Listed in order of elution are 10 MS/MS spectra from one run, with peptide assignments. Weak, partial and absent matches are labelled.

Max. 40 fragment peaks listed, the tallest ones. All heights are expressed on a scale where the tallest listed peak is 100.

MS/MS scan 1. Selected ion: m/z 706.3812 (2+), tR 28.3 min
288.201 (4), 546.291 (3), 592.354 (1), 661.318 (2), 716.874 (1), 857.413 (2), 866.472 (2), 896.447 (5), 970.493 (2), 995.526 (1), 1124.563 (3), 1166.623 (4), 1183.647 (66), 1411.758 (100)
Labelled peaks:
288.201 → y_2
546.291 → y_4
661.318 → y_5
1183.647 → y_10
866.472 → b_8
995.526 → b_9
1124.563 → b_10
857.413 → y_7-NH3
970.493 → y_8-NH3
1166.623 → y_10-NH3
1411.758 → parent
Top hit: LDPVIGRDEEIR
Confidence: 90%
Other possibilities: none

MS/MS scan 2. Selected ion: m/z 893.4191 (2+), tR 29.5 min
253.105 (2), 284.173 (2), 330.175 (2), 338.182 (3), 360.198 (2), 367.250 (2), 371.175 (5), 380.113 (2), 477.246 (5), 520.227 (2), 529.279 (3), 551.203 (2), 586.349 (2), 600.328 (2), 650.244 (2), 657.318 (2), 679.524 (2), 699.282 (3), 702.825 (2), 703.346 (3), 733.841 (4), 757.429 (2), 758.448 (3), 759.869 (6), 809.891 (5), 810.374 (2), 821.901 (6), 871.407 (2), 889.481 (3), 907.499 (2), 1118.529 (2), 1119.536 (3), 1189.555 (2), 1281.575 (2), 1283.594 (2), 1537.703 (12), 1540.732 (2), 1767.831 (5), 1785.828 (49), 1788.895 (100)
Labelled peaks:
284.173 → y_2
757.429 → y_6
1281.575 → y_10
733.841 → y_13++
1537.703 → y_14
1785.828 → parent
Top hit: TFAGGADDYMTKPFHK
Confidence: 90%
Other possibilities: none

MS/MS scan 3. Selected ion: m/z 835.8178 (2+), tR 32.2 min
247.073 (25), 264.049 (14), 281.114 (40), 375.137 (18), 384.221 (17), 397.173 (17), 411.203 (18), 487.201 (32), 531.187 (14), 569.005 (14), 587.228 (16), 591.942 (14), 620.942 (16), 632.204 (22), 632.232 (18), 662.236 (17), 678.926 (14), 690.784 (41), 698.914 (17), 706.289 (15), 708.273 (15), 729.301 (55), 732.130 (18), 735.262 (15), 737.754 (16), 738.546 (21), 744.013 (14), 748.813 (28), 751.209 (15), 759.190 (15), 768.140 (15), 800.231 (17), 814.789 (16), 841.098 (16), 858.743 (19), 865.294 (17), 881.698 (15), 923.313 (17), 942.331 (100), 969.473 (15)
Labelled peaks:
281.114 → y_2
942.331 → y_9
411.203 → b_6
729.301 → b_10
531.187 → internal PGGM(ox)GD
Top hit: GGGAPAGGGM(ox)PGGM(ox)GDMDF
Confidence: 45%
Other possibilities: GGGAPAGGGM(ox)PGGMGDM(ox)DF 15%
Same sequence; the site is what is uncertain.

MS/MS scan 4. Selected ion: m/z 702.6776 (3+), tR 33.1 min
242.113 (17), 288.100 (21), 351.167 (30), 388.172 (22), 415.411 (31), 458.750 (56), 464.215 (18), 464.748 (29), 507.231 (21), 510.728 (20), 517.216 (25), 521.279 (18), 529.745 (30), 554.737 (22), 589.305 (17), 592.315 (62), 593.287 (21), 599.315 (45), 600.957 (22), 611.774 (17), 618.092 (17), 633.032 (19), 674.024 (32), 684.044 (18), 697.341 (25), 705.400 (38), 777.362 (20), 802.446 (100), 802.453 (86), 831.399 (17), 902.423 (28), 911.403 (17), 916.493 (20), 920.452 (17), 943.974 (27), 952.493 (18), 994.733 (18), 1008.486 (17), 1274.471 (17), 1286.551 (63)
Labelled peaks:
521.279 → y_5
592.315 → y_6
705.400 → y_7
802.446 → y_8
916.493 → y_9
458.750 → y_9++
589.305 → y_12++
902.423 → b_19++
242.113 → b_3-CH4SO
288.100 → b_3-H2O
911.403 → b_10-H2O
529.745 → b_11-H2O++
1286.551 → b_14-H2O
Top hit: GM(ox)TVAAHGSTFGGNPLAM(ox)AVGK
Confidence: 90%
Other possibilities: none

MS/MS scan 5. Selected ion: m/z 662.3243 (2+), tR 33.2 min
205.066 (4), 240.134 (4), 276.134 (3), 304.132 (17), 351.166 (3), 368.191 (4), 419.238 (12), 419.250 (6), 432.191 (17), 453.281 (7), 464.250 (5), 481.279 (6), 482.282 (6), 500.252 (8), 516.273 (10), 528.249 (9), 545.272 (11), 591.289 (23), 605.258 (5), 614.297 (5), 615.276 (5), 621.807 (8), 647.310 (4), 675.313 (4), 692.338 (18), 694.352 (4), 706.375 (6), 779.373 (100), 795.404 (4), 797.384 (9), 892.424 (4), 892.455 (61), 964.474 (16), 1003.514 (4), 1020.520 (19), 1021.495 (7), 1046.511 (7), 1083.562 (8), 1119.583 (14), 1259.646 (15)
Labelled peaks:
419.238 → y_3
591.289 → y_5
692.338 → y_6
779.373 → y_7
892.455 → y_8
1020.520 → y_9
1119.583 → y_10
205.066 → b_2
304.132 → b_3
432.191 → b_4
545.272 → b_5
675.313 → y_6-NH3
240.134 → b_3-CH4SO
368.191 → b_4-CH4SO
481.279 → b_5-CH4SO
528.249 → b_5-NH3
614.297 → b_6-H2O
615.276 → b_6-NH3
276.134 → a_3
Top hit: GM(ox)VQLSTGDMLR
Confidence: 99%
Other possibilities: none

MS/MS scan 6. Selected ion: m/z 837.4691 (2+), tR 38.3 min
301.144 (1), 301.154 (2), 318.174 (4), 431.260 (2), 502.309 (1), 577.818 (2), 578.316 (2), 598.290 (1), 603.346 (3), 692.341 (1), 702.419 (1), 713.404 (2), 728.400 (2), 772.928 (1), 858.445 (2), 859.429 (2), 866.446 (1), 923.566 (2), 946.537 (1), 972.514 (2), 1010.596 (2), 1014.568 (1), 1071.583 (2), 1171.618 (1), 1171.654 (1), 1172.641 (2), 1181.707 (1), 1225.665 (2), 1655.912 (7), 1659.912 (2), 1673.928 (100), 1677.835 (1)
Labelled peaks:
318.174 → y_3
431.260 → y_4
603.346 → y_6
702.419 → y_7
946.537 → y_9
728.400 → b_7
859.429 → b_8
972.514 → b_9
1071.583 → b_10
1172.641 → b_11
301.154 → y_3-NH3
598.290 → b_6-NH3
577.818 → b_11-H2O++
578.316 → b_11-NH3++
1225.665 → b_12-H2O
1673.928 → parent
Top hit: KGVENSLMLVTALNGK
Confidence: 90%
Other possibilities: none

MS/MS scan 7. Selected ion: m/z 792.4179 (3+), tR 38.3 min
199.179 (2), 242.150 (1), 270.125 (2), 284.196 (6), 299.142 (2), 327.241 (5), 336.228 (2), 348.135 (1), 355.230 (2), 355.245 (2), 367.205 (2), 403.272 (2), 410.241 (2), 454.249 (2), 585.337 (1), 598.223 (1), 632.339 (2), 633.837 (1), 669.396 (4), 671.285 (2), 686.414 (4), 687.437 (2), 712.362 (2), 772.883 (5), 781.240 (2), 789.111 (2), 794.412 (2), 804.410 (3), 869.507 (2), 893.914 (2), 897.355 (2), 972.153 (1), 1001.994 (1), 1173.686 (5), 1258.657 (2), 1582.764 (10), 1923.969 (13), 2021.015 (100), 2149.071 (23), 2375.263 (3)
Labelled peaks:
1923.969 → y_18
2021.015 → y_19
2149.071 → y_21
284.196 → b_3
355.230 → b_4
1001.994 → y_19-H2O++
199.179 → a_2
327.241 → a_4
242.150 → internal IGA
Top hit: LIGAPPGYVGYDEGGALTEAIRR
Confidence: 60%
Other possibilities: none

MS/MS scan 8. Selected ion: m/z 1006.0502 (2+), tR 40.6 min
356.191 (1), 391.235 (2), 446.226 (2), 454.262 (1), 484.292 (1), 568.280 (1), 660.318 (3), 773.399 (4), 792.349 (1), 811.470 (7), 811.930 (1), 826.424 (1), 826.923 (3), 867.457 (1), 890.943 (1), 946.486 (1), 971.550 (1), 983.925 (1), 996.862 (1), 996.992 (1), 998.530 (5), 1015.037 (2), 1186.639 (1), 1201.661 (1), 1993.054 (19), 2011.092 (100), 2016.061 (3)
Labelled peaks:
391.235 → y_3
484.292 → b_4
811.470 → b_7
2011.092 → parent
Top hit: RVLDIVDPTPQTVDALMK
Confidence: 60%
Other possibilities: none

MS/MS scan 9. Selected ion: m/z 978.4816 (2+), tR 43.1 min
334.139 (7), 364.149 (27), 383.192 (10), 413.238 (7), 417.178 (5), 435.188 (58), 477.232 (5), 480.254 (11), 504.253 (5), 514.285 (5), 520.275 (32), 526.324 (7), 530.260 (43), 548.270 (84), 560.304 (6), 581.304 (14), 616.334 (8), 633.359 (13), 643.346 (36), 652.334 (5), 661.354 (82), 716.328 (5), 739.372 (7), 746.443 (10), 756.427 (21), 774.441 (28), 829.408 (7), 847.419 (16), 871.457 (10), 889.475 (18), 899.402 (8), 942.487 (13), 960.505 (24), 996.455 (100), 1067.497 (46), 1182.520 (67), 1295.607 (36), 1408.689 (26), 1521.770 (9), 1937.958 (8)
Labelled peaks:
480.254 → y_4
581.304 → y_5
652.334 → y_6
739.372 → y_7
899.402 → y_8
996.455 → y_9
1067.497 → y_10
1182.520 → y_11
1295.607 → y_12
1408.689 → y_13
1521.770 → y_14
364.149 → b_3
435.188 → b_4
548.270 → b_5
661.354 → b_6
774.441 → b_7
889.475 → b_8
960.505 → b_9
417.178 → b_4-H2O
530.260 → b_5-H2O
643.346 → b_6-H2O
756.427 → b_7-H2O
871.457 → b_8-H2O
942.487 → b_9-H2O
520.275 → a_5
633.359 → a_6
746.443 → a_7
334.139 → internal FDA
413.238 → internal DAIL
Top hit: TFDAILLDAPC(cam)SATGTFR
Confidence: 99%
Other possibilities: none

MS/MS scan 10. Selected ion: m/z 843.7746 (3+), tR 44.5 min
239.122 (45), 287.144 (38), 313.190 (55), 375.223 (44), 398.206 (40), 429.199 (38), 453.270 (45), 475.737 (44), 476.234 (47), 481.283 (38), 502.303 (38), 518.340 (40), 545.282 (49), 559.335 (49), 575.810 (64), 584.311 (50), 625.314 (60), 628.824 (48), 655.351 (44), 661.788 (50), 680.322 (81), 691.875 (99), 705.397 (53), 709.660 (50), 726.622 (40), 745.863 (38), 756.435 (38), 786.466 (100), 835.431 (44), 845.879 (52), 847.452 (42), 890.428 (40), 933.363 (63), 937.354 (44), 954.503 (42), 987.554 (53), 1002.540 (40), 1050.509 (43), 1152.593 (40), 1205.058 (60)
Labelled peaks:
680.322 → y_6
1050.509 → y_10
502.303 → b_4
559.335 → b_5
239.122 → y_4-NH3++
890.428 → y_8-H2O
Top hit: IFLQGPGAGAGPTAAAVAADIADVM(ox)TK
Confidence: 60%
Other possibilities: none

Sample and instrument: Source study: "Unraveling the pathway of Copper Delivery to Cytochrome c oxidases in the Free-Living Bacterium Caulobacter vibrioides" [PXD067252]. The sample material stems from Caulobacter vibrioides NA1000. Recorded for this sample: strain: NA1000; material: whole cells. The digestion used trypsin. Measurements were performed with timsTOF Pro as the instrument.